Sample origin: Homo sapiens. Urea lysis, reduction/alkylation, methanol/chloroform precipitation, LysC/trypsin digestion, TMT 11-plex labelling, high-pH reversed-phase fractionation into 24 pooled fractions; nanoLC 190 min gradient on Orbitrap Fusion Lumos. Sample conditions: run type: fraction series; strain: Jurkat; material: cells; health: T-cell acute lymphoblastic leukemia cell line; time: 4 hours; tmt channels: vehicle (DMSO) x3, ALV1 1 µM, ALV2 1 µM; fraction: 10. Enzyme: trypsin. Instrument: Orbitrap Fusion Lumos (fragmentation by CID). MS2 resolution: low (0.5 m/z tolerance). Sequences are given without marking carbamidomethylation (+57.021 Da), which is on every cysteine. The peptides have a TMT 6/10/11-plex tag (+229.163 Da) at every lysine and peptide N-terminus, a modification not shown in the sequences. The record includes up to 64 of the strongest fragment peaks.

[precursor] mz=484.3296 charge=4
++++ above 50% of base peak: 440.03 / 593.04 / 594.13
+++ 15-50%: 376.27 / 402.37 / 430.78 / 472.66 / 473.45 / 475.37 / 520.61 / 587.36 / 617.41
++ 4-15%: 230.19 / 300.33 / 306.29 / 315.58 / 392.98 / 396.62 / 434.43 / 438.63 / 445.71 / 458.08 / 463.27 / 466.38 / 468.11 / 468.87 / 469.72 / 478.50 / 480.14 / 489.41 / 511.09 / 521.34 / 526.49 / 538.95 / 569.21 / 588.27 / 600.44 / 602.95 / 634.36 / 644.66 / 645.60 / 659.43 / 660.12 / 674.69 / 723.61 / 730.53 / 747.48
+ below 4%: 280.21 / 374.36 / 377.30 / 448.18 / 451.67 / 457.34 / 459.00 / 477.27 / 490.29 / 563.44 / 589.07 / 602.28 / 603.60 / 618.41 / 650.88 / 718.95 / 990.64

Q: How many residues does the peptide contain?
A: 8 amino acid residues.

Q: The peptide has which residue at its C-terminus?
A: K = lysine.

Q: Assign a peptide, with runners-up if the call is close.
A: KKPYIQLK [0.99]

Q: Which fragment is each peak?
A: y_1 376.27, y_2 489.41, y_3 617.41, y_4 730.53, y_6 990.64, b_1 587.36, b_4²⁺ 602.95, b_4³⁺ 402.37, b_5²⁺ 659.43, b_5³⁺ 440.03, b_6²⁺ 723.61, b_7³⁺ 520.61, precursor-H2O⁴⁺ 480.14, y_1 isotope 377.30, y_2 isotope 490.29, b_1 isotope 588.27, y_3 isotope 618.41

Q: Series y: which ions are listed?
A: y1, y2, y3, y4 and y6.

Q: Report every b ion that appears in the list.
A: b1, b4, b5, b6 and b7.

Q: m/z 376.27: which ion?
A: It is y_1 at m/z 376.27: the last residue (K), charge 1+.